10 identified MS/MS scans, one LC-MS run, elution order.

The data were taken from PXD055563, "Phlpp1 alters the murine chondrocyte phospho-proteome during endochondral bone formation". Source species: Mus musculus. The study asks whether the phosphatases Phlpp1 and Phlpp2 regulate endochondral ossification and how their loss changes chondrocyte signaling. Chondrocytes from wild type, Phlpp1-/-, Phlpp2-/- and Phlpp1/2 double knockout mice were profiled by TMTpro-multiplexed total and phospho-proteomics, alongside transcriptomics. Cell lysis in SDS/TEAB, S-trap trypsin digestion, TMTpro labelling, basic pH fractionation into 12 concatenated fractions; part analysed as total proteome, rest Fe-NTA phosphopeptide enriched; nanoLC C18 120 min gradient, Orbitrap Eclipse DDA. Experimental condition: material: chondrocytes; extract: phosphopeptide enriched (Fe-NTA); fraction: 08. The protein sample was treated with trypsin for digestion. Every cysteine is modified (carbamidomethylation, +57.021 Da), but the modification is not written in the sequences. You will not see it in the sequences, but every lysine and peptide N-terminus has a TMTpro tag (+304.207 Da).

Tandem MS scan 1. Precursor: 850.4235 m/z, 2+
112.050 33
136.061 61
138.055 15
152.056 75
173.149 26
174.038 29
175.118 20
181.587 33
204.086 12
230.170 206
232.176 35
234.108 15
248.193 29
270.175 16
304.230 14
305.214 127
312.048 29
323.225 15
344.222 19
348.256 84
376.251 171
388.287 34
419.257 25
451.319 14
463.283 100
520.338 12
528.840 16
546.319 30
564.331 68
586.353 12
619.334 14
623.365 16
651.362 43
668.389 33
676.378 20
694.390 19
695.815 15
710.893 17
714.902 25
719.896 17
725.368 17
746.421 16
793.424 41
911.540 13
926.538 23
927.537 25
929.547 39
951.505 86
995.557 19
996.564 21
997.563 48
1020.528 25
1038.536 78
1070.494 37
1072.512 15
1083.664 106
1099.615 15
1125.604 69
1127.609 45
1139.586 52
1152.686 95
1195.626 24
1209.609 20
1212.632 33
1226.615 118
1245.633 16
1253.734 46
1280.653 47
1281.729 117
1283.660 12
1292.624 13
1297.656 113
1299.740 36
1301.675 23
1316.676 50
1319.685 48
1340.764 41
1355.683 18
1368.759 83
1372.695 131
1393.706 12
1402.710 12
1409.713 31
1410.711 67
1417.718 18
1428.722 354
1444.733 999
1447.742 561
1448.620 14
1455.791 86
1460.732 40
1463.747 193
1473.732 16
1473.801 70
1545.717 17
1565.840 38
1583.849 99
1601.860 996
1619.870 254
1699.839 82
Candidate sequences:
- ASTSKSES[Phospho]SQ	90%
- ASTSKSESS[Phospho]Q	5%
Same sequence; the site is what is uncertain.
Share of listed intensity explained: 21%
Protein match: Small ribosomal subunit protein eS6 (Rps6, P62754)
Observed mass: 1698.832 Da
Fragment assignments, assuming the first: 234.11: y2, 376.25: b1, 463.28: b2, 564.33: b3, 651.36: b4, 1083.66: b5, 1299.74: b7, 951.51: y6-H3PO4, 1038.54: y7-H3PO4, 1139.59: y8-H3PO4, 1226.62: y9-H3PO4, 546.32: b3-H2O, 1152.69: b6-H2O, 1281.73: b7-H2O, 1368.76: b8-H3PO4, 1455.79: b9-H3PO4, 348.26: a1, 623.37: a4, 1699.84: precursor, 305.21: intact tag

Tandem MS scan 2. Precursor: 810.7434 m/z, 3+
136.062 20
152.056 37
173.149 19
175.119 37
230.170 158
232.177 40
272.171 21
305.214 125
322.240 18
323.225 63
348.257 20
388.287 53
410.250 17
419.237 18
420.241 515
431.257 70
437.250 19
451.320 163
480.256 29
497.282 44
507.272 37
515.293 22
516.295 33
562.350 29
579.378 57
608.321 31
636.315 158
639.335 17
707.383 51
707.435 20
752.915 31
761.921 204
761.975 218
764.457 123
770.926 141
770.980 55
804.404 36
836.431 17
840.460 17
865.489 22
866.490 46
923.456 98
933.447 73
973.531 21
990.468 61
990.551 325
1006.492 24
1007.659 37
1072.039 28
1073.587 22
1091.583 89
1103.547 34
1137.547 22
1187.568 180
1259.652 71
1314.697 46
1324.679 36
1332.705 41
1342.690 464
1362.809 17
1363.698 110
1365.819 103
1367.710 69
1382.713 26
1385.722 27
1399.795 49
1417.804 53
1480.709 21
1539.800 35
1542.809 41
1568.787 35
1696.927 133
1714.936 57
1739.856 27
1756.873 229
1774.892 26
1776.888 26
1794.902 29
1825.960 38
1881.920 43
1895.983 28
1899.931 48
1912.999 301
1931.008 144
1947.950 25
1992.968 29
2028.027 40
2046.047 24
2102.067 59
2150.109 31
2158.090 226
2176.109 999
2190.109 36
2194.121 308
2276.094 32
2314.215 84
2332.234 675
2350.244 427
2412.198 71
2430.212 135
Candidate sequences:
- N[Deamidated]S[Phospho]EPAEGLRTPEGQQK	90%
Share of listed intensity explained: 29%
Protein match: Death domain-associated protein 6 (Daxx, O35613)
Observed mass: 2429.208 Da
Fragment assignments: 451.32: y1, 579.38: y2, 707.44: y3, 764.46: y4, 990.55: y6, 1417.80: y10, 1714.94: y13, 420.24: b1, 562.35: y2-NH3, 973.53: y6-NH3, 1073.59: y7-H2O, 1399.80: y10-H2O, 1696.93: y13-H2O, 1825.96: y14-H2O, 1913.00: y15-H3PO4, 1992.97: y15-H2O, 1342.69: b10-H3PO4, 1568.79: b12-H3PO4, 1881.92: b15-H3PO4, 2430.21: precursor, 305.21: intact tag

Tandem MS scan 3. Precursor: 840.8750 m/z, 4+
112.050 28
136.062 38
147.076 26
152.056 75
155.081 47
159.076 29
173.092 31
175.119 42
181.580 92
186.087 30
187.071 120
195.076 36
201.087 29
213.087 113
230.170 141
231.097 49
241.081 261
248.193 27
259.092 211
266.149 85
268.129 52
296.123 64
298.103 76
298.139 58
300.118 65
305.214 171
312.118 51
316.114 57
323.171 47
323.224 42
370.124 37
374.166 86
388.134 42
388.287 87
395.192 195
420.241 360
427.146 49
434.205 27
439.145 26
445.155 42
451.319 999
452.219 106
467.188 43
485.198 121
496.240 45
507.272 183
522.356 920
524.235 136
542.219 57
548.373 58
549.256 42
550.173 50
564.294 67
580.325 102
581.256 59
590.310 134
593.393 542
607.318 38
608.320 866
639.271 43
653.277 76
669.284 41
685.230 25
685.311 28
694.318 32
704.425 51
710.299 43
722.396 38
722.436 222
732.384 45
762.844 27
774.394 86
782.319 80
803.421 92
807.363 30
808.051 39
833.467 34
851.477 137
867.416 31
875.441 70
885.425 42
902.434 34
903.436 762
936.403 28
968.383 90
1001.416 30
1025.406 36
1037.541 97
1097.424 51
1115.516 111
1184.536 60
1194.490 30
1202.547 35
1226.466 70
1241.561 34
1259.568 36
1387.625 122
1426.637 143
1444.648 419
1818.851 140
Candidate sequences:
- N[Deamidated]S[Phospho]TPSEPDSGQGPPAEEEEGEEEAAK	90%
Share of listed intensity explained: 66%
Protein match: Hepatoma-derived growth factor (Hdgf, P51859)
Observed mass: 3359.471 Da
Fragment assignments: 451.32: y1, 522.36: y2, 593.39: y3, 722.44: y4, 851.48: y5, 1037.54: y7, 1818.85: y14, 1387.63: y24²⁺, 694.32: y24⁴⁺, 420.24: b1, 1001.42: b6, 704.43: y4-H2O, 833.47: y5-H2O, 590.31: b3-H3PO4, 774.39: b5-H3PO4, 903.44: b6-H3PO4, 1115.52: b8-H3PO4, 1202.55: b9-H3PO4, 1259.57: b10-H3PO4, 1444.65: b12-H3PO4, 155.08: internal GP, 159.08: internal EG-CO, 173.09: internal AE-CO, 186.09: internal GQ, 187.07: internal EG, 201.09: internal AE, 213.09: internal PD, 231.10: internal EE-CO, 241.08: internal EE-H2O, 259.09: internal EE, 266.15: internal PPA, 298.10: internal EEG-H2O, 298.14: internal PAE, 300.12: internal PDS, 316.11: internal EEG, 323.17: internal GPPA, 370.12: internal EEE-H2O, 388.13: internal EEE, 395.19: internal PPAE, 445.16: internal EEEG, 485.20: internal PDSGQ, 524.24: internal PPAEE, 542.22: internal PDSGQG, 653.28: internal PPAEEE, 305.21: intact tag

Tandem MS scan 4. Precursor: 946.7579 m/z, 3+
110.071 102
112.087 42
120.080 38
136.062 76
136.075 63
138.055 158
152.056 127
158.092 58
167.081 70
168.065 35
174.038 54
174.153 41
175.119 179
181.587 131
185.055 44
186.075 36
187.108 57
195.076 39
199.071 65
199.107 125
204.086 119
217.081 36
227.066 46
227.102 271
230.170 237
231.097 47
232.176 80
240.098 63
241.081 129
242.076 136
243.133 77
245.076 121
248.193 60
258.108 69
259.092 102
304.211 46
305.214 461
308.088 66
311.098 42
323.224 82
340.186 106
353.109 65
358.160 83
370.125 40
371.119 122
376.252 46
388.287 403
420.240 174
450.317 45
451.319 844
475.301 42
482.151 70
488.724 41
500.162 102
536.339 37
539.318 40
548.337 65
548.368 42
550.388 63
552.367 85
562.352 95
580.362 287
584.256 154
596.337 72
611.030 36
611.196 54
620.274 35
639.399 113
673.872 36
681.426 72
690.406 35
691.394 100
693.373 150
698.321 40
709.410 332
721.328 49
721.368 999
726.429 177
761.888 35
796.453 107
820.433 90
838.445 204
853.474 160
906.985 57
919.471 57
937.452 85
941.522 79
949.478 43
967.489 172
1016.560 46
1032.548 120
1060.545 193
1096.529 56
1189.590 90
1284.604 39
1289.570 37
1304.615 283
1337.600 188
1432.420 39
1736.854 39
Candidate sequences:
- FSGISGCS[Phospho]DGASQ[Deamidated]EEGSASSTK	85%
Share of listed intensity explained: 19%
Protein match: Rapamycin-insensitive companion of mTOR (Rictor, Q6QI06)
Observed mass: 2837.252 Da
Fragment assignments: 451.32: y1, 552.37: y2, 639.40: y3, 726.43: y4, 941.52: y7, 539.32: b2, 596.34: b3, 796.45: b5, 853.47: b6, 120.08: Imm-F, 305.21: intact tag

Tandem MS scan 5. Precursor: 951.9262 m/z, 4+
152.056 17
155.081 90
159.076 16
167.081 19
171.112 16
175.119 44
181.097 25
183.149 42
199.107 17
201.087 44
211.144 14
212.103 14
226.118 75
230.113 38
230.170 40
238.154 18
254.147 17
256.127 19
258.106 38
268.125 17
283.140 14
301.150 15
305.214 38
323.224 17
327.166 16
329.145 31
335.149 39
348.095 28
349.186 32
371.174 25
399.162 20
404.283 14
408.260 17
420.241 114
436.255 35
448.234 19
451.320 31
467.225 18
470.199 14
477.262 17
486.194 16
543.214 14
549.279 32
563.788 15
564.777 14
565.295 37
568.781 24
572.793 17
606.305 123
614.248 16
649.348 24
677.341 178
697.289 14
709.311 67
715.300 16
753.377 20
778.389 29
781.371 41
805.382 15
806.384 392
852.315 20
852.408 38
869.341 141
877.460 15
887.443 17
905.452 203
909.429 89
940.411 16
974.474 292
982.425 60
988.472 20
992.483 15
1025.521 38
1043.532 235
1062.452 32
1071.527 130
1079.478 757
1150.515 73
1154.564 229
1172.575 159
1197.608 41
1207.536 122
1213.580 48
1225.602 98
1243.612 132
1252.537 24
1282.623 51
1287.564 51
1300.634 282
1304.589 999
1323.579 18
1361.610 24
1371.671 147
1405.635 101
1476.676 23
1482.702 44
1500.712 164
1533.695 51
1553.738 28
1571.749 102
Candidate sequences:
- N[Deamidated]GEAEVSPTAGAEAVSGGGS[Phospho]GTGATPGAPLCCTLCR	90%
Share of listed intensity explained: 78%
Protein match: Interferon regulatory factor 2-binding protein 1 (Irf2bp1, Q8R3Y8)
Observed mass: 3803.676 Da
Fragment assignments: 175.12: y1, 335.15: y2, 448.23: y3, 549.28: y4, 709.31: y5, 869.34: y6, 982.43: y7, 1079.48: y8, 1150.52: y9, 1207.54: y10, 1304.59: y11, 1405.64: y12, 1476.68: y13, 1533.70: y14, 420.24: b1, 477.26: b2, 606.31: b3, 677.34: b4, 806.38: b5, 905.45: b6, 992.48: b7, 852.32: y6-NH3, 1062.45: y8-NH3, 1287.56: y11-NH3, 887.44: b6-H2O, 974.47: b7-H2O, 1071.53: b8-H2O, 1172.58: b9-H2O, 1243.61: b10-H2O, 1300.63: b11-H2O, 1371.67: b12-H2O, 1500.71: b13-H2O, 1571.75: b14-H2O, 649.35: a4, 778.39: a5, 877.46: a6, 155.08: internal PG, 159.08: internal GT, 171.11: internal AV, 181.10: internal PT-H2O, 183.15: internal PL-CO, 199.11: internal PT, 201.09: internal EA, 211.14: internal PL, 212.10: internal TAG-H2O, 226.12: internal PGA, 230.11: internal TAG, 256.13: internal TPG, 258.11: internal GEA, 301.15: internal TAGA, 327.17: internal PTAG, 329.15: internal AGAE, 371.17: internal PLC, 436.26: internal PGAPL, 305.21: intact tag

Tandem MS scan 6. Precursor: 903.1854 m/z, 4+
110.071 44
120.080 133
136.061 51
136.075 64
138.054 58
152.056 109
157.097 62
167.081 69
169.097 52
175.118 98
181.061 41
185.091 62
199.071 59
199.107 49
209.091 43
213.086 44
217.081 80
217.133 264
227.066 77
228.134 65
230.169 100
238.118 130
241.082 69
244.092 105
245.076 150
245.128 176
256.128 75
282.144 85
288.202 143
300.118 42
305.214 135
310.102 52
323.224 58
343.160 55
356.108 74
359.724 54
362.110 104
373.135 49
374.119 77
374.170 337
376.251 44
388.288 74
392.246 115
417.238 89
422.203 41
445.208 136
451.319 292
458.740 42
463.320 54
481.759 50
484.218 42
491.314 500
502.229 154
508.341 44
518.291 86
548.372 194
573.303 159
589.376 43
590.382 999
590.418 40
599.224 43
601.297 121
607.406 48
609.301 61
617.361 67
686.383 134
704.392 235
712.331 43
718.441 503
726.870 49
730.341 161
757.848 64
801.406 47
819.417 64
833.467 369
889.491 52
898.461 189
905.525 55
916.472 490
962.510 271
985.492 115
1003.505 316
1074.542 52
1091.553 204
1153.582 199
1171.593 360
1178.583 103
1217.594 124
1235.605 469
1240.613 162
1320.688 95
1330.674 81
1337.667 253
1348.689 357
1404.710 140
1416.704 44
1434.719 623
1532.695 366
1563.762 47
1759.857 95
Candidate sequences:
- SVVQDEESGLPFEAGVEPPS[Phospho]PASPDSVTELR	99%
Share of listed intensity explained: 80%
Protein match: Protein Niban 2 (Niban2, Q8R1F1)
Observed mass: 3608.712 Da
Fragment assignments: 175.12: y1, 288.20: y2, 518.29: y4, 617.36: y5, 704.39: y6, 819.42: y7, 916.47: y8, 458.74: y8²⁺, 1003.51: y9, 1074.54: y10, 1171.59: y11, 1532.70: y14, 392.25: b1, 491.31: b2, 590.38: b3, 718.44: b4, 833.47: b5, 962.51: b6, 1091.55: b7, 1178.58: b8, 1235.61: b9, 1348.69: b10, 686.38: y6-H2O, 801.41: y7-H2O, 898.46: y8-H2O, 985.49: y9-H2O, 1153.58: y11-H2O, 1240.61: y12-H3PO4, 1337.67: y13-H3PO4, 1434.72: y14-H3PO4, 757.85: y14-H2O²⁺, 1563.76: y15-H3PO4, 1217.59: b9-H2O, 1330.67: b10-H2O, 463.32: a2, 1320.69: a10, 157.10: internal GV, 167.08: internal SP-H2O, 169.10: internal PA, 185.09: internal SP, 199.07: internal ES-H2O, 213.09: internal PD, 217.08: internal ES, 217.13: internal PF-CO, 227.07: internal DE-H2O, 228.13: internal VQ, 238.12: internal PAS-H2O, 244.09: internal QD, 245.08: internal DE, 245.13: internal PF, 256.13: internal PAS, 300.12: internal SPD, 343.16: internal VQD, 356.11: internal DEE-H2O, 362.11: internal PPS[Phospho], 373.14: internal QDE, 374.12: internal DEE, 374.17: internal PFE, 445.21: internal PFEA, 502.23: internal PFEAG, 601.30: internal PFEAGV, 120.08: Imm-F, 305.21: intact tag

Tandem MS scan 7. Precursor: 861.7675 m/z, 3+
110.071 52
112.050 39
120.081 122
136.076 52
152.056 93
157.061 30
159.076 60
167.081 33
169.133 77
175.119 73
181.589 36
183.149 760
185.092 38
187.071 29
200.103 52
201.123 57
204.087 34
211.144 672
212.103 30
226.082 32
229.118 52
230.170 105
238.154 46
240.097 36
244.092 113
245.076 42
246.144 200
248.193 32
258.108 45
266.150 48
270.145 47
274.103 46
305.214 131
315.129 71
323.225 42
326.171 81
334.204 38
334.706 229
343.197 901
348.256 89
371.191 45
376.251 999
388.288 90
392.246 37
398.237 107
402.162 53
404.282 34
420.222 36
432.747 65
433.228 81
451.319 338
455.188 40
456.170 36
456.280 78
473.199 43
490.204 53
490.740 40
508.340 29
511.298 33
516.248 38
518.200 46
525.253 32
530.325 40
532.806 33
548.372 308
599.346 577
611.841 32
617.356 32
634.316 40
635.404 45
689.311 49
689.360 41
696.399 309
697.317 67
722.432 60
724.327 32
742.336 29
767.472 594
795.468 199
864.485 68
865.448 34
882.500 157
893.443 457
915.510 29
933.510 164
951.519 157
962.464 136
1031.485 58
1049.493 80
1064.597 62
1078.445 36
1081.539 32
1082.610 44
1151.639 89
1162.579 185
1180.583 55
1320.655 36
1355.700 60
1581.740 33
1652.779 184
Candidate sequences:
- APGS[Phospho]PVSSLSADQASSSTLLPLN	99%
Share of listed intensity explained: 61%
Protein match: Tether containing UBX domain for GLUT4 (Aspscr1, Q8VBT9)
Observed mass: 2582.281 Da
Fragment assignments: 246.14: y2, 343.20: y3, 456.28: y4, 376.25: b1, 530.33: b3, 697.32: b4, 893.44: b6, 1180.58: b9, 1581.74: b13, 1652.78: b14, 229.12: y2-NH3, 326.17: y3-NH3, 599.35: b4-H3PO4, 696.40: b5-H3PO4, 795.47: b6-H3PO4, 882.50: b7-H3PO4, 962.46: b7-H2O, 1049.49: b8-H2O, 1082.61: b9-H3PO4, 1162.58: b9-H2O, 1320.66: b11-H2O, 1355.70: b12-H3PO4, 348.26: a1, 865.45: a6, 159.08: internal SA, 183.15: internal LP-CO, 187.07: internal AD, 200.10: internal QA, 201.12: internal SL, 211.14: internal LP, 244.09: internal DQ, 274.10: internal SAD, 315.13: internal ADQ, 371.19: internal PVSS, 402.16: internal SADQ, 518.20: internal PGS[Phospho]PV, 305.21: intact tag

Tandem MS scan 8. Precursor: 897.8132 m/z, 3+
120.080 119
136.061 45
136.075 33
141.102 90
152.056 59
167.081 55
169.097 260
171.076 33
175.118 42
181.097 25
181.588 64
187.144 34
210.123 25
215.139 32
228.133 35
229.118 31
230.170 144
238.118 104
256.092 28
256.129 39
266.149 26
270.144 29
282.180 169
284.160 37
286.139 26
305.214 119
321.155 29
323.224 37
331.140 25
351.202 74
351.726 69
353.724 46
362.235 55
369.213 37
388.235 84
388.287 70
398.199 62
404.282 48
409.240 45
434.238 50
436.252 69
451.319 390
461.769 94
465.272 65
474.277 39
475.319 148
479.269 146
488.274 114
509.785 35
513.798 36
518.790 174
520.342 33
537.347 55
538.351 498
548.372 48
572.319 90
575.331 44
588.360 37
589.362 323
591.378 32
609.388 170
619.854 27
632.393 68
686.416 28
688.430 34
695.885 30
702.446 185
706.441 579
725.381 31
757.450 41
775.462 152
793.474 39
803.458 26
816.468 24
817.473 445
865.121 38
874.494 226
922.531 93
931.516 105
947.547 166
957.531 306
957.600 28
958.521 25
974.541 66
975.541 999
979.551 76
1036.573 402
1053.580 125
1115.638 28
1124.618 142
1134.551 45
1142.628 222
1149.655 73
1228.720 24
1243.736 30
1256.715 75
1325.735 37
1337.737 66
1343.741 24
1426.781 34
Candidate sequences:
- GLNLDGTPALSTLGGFS[Phospho]PASK	99%
Share of listed intensity explained: 71%
Protein match: Cyclin-L1 (Ccnl1, Q52KE7)
Observed mass: 2690.418 Da
Fragment assignments: 451.32: y1, 538.35: y2, 609.39: y3, 706.44: y4, 353.72: y4²⁺, 1134.55: y8, 362.24: b1, 475.32: b2, 589.36: b3, 702.45: b4, 817.47: b5, 874.49: b6, 975.54: b7, 1256.72: b10, 1343.74: b11, 520.34: y2-H2O, 591.38: y3-H2O, 688.43: y4-H2O, 775.46: y5-H3PO4, 388.24: y5-H3PO4²⁺, 922.53: y6-H3PO4, 461.77: y6-H3PO4²⁺, 979.55: y7-H3PO4, 1036.57: y8-H3PO4, 518.79: y8-H3PO4²⁺, 1149.66: y9-H3PO4, 575.33: y9-H3PO4²⁺, 1337.74: y11-H3PO4, 957.53: b7-H2O, 958.52: b7-NH3, 1325.74: b11-H2O, 1426.78: b12-H2O, 947.55: a7, 1228.72: a10, 141.10: internal PA-CO, 169.10: internal PA, 187.14: internal TL-CO, 215.14: internal TL, 228.13: internal LN, 229.12: internal LD, 238.12: internal GTP-H2O, 256.13: internal GTP, 270.14: internal TPA, 282.18: internal PAL, 286.14: internal LDG, 369.21: internal PALS, 120.08: Imm-F, 305.21: intact tag

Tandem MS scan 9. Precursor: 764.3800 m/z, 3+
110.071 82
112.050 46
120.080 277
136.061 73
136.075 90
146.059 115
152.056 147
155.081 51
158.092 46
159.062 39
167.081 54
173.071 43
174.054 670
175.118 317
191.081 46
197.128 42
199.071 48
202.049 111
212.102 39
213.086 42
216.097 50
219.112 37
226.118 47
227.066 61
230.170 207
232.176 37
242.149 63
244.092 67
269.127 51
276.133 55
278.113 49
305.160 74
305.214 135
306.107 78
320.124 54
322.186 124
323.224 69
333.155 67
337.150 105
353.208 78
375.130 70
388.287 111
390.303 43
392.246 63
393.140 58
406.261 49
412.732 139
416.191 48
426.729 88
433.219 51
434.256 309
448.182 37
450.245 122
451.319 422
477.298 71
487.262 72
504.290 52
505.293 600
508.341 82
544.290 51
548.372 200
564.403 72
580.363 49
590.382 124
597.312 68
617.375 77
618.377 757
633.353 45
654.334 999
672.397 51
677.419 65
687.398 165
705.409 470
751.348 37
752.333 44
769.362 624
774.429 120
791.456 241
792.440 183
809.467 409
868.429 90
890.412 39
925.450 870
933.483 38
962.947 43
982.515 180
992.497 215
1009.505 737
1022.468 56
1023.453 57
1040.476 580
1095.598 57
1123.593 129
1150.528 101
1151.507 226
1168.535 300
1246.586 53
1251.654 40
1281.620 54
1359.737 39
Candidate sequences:
- EALSSW[Dioxidation]LQDGVDGFQFR	90%
Share of listed intensity explained: 61%
Protein match: Amino acid transporter heavy chain SLC3A2 (Slc3a2, P10852)
Observed mass: 2290.118 Da
Fragment assignments: 175.12: y1, 322.19: y2, 450.25: y3, 597.31: y4, 654.33: y5, 769.36: y6, 868.43: y7, 925.45: y8, 1040.48: y9, 1168.54: y10, 1281.62: y11, 434.26: b1, 505.29: b2, 618.38: b3, 705.41: b4, 792.44: b5, 1123.59: b7, 1251.65: b8, 158.09: y1-NH3, 305.16: y2-NH3, 433.22: y3-NH3, 751.35: y6-H2O, 752.33: y6-NH3, 1022.47: y9-H2O, 1023.45: y9-NH3, 1150.53: y10-H2O, 1151.51: y10-NH3, 687.40: b4-H2O, 774.43: b5-H2O, 992.50: b6-H2O, 406.26: a1, 477.30: a2, 590.38: a3, 677.42: a4, 1095.60: a7, 216.10: internal QD-CO, 242.15: internal LQ, 244.09: internal QD, 276.13: internal FQ, 278.11: internal SW[Dioxidation]-CO, 306.11: internal SW[Dioxidation], 320.12: internal DGF, 333.16: internal GFQ, 375.13: internal SSW[Dioxidation]-H2O, 393.14: internal SSW[Dioxidation], 448.18: internal DGFQ, 120.08: Imm-F, 305.21: intact tag

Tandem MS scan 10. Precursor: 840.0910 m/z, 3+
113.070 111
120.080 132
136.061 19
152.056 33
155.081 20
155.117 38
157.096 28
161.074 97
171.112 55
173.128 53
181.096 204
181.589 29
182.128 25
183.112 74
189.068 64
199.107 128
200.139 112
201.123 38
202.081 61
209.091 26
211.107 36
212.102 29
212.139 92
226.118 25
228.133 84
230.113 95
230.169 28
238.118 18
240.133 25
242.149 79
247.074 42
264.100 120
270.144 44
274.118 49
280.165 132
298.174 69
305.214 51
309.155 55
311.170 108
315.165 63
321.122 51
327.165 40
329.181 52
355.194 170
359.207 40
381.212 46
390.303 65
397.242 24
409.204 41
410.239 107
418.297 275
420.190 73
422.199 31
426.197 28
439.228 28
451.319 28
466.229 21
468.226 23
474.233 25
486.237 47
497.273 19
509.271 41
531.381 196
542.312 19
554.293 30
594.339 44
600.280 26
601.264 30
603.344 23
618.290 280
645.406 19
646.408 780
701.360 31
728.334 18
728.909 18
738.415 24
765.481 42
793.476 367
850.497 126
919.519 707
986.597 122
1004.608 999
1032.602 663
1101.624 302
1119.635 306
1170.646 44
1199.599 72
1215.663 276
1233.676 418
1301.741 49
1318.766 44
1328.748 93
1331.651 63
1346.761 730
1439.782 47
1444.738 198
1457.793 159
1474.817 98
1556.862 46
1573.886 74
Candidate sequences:
- LLDFGS[Phospho]LSNLQVTQPTVGMN	95%
Share of listed intensity explained: 70%
Protein match: Small ribosomal subunit protein eS17 (Rps17, P63276)
Observed mass: 2517.251 Da
Fragment assignments: 264.10: y2, 321.12: y3, 420.19: y4, 618.29: y6, 418.30: b1, 531.38: b2, 646.41: b3, 793.48: b4, 850.50: b5, 1331.65: b9, 1444.74: b10, 247.07: y2-NH3, 600.28: y6-H2O, 601.26: y6-NH3, 728.33: y7-H2O, 919.52: b6-H3PO4, 1032.60: b7-H3PO4, 1119.64: b8-H3PO4, 1199.60: b8-H2O, 1233.68: b9-H3PO4, 1346.76: b10-H3PO4, 1474.82: b11-H3PO4, 1573.89: b12-H3PO4, 390.30: a1, 765.48: a4, 157.10: internal VG, 161.07: internal GM-CO, 171.11: internal PT-CO, 173.13: internal LS-CO, 181.10: internal PT-H2O, 183.11: internal LS-H2O, 189.07: internal GM, 199.11: internal PT, 200.14: internal NL-CO, 201.12: internal LS, 202.08: internal SN, 212.10: internal TQ-H2O, 226.12: internal QP, 228.13: internal NL, 230.11: internal TQ, 242.15: internal LQ, 280.17: internal PTV-H2O, 298.17: internal PTV, 309.16: internal TQP-H2O, 311.17: internal QVT-H2O, 315.17: internal LSN, 327.17: internal TQP, 329.18: internal QVT, 355.19: internal PTVG, 486.24: internal PTVGM, 120.08: Imm-F, 305.21: intact tag